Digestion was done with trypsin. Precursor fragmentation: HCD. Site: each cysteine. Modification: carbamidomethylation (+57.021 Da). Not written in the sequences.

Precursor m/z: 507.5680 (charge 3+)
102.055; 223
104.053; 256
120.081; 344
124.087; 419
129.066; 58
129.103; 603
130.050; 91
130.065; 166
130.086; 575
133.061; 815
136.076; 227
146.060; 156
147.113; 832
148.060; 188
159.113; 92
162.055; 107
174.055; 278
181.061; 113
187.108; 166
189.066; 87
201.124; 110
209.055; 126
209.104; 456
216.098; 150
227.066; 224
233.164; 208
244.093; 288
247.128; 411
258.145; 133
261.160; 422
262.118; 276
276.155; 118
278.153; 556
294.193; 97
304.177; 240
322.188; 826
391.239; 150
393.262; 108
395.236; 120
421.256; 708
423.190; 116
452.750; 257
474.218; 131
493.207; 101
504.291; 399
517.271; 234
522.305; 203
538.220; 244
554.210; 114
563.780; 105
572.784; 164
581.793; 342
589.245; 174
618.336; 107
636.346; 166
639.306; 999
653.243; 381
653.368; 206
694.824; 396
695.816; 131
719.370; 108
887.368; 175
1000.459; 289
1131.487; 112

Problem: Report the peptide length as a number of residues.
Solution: Number of residues: 12.

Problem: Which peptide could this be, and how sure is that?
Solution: DQDEEDRELIMK (0.99)

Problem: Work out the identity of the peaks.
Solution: y1 = 147.11; y2 = 278.15; y3 = 391.24; y6++ = 395.24; y7++ = 452.75; y8++ = 517.27; y9++ = 581.79; y10++ = 639.31; b2 = 244.09; y1-H2O = 129.10; y1-NH3 = 130.09; y9-H2O++ = 572.78; y11-NH3++ = 694.82; b2-NH3 = 227.07; a2 = 216.10; immonium E = 102.06; immonium M = 104.05

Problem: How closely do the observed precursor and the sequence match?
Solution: Calculation gives m/z 507.5681, hence an error of -0.2 ppm.